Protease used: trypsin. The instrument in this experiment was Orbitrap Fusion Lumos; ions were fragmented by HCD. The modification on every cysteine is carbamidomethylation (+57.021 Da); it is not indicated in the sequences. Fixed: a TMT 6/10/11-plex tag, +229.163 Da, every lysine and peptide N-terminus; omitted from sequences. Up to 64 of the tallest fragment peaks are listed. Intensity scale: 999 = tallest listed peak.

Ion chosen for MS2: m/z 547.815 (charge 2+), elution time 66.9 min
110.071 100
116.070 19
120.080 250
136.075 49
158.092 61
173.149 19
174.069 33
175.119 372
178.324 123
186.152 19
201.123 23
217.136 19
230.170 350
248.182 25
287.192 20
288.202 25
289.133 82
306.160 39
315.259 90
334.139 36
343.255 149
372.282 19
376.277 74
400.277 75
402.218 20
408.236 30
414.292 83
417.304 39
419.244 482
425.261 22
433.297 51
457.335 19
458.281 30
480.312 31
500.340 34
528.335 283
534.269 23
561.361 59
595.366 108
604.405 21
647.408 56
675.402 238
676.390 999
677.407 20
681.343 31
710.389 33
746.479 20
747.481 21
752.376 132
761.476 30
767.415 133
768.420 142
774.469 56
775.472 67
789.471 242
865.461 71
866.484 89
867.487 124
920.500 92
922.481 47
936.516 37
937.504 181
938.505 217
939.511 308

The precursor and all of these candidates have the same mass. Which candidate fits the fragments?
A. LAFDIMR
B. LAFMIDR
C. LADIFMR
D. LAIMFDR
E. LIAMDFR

A, LAFDIMR.

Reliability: high, 99%
Explained peaks: 120.080 [imm F]; 158.092 [y1-NH3]; 175.119 [y1]; 230.170 [cleaved tag]; 289.133 [y2-NH3]; 306.160 [y2]; 315.259 [a1]; 334.139 [internal-AFD]; 343.255 [b1]; 402.218 [y3-NH3]; 414.292 [b2]; 419.244 [y3]; 534.269 [y4]; 561.361 [b3]; 676.390 [b4]; 681.343 [y5]; 752.376 [y6]; 761.476 [a5]; 789.471 [b5]